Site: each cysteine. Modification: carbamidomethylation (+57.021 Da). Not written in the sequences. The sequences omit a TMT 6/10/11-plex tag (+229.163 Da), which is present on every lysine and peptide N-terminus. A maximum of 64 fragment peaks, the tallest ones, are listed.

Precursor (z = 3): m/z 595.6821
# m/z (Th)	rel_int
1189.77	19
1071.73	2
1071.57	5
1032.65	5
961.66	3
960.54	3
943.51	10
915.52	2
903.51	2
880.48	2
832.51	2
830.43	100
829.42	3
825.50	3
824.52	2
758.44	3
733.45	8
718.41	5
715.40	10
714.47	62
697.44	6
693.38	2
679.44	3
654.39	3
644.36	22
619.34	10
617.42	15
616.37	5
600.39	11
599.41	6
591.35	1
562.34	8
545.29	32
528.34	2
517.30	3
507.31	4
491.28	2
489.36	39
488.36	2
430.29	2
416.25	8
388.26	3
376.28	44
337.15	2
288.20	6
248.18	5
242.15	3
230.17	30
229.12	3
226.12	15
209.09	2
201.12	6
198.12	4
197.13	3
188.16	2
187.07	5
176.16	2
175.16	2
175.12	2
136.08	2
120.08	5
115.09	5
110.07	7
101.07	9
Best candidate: WEVADLQPQLK, probability 99%
Modified residues: only the fixed ones; Elemental formula: C77[13C]8H135N17[15N]2O22; Precursor mass error: +0.4 ppm; Backbone bonds with an ion: 10 of 10; Taxon: Homo sapiens
Peak identities:
mz,ion
376.28,y(1)
489.36,y(2)
617.42,y(3)
714.47,y(4)
416.25,b(1)
545.29,b(2)
644.36,b(3)
715.40,b(4)
830.43,b(5)
943.51,b(6)
1071.57,b(7)
599.41,y(3)-18
600.39,y(3)-17
697.44,y(4)-17
825.50,y(5)-17
562.34,y(8)-18(2+)
388.26,a(1)
517.30,a(2)
616.37,a(3)
915.52,a(6)
187.07,int(AD)
198.12,int(QP-28)
201.12,int(EV-28)
226.12,int(QP)
229.12,int(EV)
242.15,int(LQ)
101.07,immonium Q
230.17,cleaved tag

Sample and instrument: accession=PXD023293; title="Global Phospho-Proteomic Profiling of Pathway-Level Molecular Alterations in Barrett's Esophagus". The sample was prepared from Homo sapiens. Conditions of this sample: material: esophageal biopsy; multiplexed: Barrett's esophagus, paired adjacent normal and non-Barrett's control biopsies. Protease used: trypsin. Spectrometer: Q Exactive HF-X. Charge deconvolution was applied to those fragments whose charge was readable.